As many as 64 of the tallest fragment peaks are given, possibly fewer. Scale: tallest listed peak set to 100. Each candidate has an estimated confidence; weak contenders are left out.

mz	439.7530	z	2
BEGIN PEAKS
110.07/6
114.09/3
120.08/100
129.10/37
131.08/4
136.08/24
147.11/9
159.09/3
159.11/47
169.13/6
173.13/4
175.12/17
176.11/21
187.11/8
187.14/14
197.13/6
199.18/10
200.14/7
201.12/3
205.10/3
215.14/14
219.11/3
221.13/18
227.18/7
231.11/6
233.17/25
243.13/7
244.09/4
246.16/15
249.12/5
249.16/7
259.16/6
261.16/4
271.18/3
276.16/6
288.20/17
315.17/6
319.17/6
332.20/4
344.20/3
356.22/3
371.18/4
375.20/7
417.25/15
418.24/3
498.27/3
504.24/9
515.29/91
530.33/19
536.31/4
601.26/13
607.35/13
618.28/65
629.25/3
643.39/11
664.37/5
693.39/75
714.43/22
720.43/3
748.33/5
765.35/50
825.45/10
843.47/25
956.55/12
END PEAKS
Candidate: ASIAFIEK (highly likely)
Calculated monoisotopic mass: 877.4909 Da
Matched intensity: 18%
Backbone bonds with an ion: 5 of 7
Order not shown by the fragments: A1-S2, F5-I6
Assignments:
y1 147.11
y2 276.16
y4 536.31
y5 607.35
y6 720.43
y1-H2O 129.10
a2 131.08
imm(F) 120.08

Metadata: The sample: organism: Treponema phagedenis; material: cell pellet. The sample was digested using trypsin. MS instrument: Q Exactive.